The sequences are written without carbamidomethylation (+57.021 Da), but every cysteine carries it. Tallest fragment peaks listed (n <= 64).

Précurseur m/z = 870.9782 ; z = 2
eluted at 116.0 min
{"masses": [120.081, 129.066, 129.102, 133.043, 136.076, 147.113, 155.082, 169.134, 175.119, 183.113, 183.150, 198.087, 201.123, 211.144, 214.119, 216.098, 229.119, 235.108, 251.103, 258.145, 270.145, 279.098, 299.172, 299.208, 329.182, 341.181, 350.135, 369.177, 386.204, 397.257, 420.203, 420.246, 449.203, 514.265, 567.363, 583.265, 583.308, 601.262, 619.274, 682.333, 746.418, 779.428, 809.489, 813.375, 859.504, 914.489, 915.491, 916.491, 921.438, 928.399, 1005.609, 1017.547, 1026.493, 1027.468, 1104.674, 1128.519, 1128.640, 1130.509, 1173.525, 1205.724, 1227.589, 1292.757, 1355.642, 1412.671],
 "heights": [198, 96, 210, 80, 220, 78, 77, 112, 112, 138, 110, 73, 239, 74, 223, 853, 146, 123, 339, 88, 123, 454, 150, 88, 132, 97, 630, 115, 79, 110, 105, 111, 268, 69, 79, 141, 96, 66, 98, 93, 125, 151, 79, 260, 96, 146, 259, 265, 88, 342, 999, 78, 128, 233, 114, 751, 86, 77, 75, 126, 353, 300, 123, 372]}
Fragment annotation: 147.113 = y1, 397.257 = y3, 567.363 = y5, 809.489 = y7, 1005.609 = y9, 1104.674 = y10, 1205.724 = y11, 1292.757 = y12, 279.098 = b2, 350.135 = b3, 449.203 = b4, 129.102 = y1-H2O, 619.274 = b6-H2O, 251.103 = a2, 258.145 = AVS internal, 136.076 = imm(Y)
Rank 1: DYAVSTVPVLEGLHLK (0.99)
Formula: C80H129N19O24
Monoisotopic mass: 1739.9458 Da
Mass error: -2.3 ppm
Intensity explained: 34%
Cleavages seen: 10 of 15
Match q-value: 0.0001
Protein match: Dimethylarginine dimethylaminohydrolase 1 (ddah1, A0A8C4HNV5)
Species: Dicentrarchus labrax
Neutral mass: 1739.942 Da
Order not fixed by the main ion series: D1-Y2, P8-V9, L10-E11, G12-L13, H14-L15
Another precursor seems to contribute: TNIGQVTVDMVYGGMR (2+, m/z 870.92): 175.119 = y1, 216.098 = b2, 329.182 = b3, 386.204 = b4, 420.203 = y4, 514.265 = b5, 583.265 = y5, 682.333 = y6, 813.375 = y7, 928.399 = y8, 1027.468 = y9, 1128.519 = y10, 1227.589 = y11, 1355.642 = y12, 1412.671 = y13

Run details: Sampled organism(s): Dicentrarchus labrax. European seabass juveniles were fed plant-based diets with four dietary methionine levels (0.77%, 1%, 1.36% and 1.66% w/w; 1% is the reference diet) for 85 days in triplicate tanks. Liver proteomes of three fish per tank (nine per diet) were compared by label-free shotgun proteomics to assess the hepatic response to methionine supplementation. Experimental condition: material: liver; time: 85 days of feeding. Enzyme used for proteolysis: trypsin. Spectrometer: Q Exactive.